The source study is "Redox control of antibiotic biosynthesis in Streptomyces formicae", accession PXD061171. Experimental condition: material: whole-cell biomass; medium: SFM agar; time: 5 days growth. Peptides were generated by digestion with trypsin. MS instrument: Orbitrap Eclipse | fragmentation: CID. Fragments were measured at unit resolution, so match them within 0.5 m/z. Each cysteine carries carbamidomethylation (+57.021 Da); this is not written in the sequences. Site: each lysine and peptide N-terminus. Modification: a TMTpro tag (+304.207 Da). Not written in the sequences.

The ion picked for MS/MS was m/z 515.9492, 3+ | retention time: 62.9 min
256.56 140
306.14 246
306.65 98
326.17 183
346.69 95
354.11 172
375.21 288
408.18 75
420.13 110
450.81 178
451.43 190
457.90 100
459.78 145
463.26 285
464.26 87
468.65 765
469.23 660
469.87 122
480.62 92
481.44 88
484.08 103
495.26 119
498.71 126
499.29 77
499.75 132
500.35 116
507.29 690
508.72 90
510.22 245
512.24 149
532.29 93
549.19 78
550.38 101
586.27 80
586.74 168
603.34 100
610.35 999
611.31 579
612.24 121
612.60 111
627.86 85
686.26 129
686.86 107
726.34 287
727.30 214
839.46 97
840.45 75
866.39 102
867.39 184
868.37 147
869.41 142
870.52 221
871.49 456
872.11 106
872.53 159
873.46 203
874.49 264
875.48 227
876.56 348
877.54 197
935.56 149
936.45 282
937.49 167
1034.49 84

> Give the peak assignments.
b3 610.35, y8++ 469.23, y3 375.21, y6 726.34, b2 463.26, y8 936.45, y5++ 306.14, prec-H2O+++ 510.22, y8 isotope 937.49, b6 935.56, y4 512.24, b10++ 686.26, y4-NH3 495.26, y7++ 420.13, y7 839.46, b2 isotope 464.26, b7 1034.49, b8++ 586.27

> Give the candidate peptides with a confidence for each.
SAFPLDVHAER
Conf.: 99%

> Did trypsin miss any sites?
Count: 0.

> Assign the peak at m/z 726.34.
m/z 726.34: y6, the last 6 residues (DVHAER), charge 1+.

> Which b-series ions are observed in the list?
b2, b3, b6, b7, b8 and b10.

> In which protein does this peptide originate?
alpha-mannosidase (KY5_6388c, A0A291QIR7), residues 799 to 809.